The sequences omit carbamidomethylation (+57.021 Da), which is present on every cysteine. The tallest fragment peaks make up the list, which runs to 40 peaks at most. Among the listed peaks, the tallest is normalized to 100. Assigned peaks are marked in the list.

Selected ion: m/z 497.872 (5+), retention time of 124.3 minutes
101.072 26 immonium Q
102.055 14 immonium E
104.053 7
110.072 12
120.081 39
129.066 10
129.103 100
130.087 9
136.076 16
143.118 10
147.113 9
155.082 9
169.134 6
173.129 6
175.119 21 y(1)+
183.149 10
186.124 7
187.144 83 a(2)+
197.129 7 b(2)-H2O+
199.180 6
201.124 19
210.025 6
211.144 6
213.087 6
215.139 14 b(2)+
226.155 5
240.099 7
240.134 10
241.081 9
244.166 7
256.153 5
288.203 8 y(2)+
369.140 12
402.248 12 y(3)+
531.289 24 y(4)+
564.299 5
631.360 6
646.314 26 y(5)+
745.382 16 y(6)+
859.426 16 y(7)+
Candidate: TLQEQLEKAKESLKNVDENIR, 0.90
PTMs: none
Elemental formula: C105H181N31O38
Matched intensity: 42%
Organism: Homo sapiens

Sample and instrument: Organism of origin: Homo sapiens. Peptides were produced with trypsin as the protease. Fragmentation by HCD.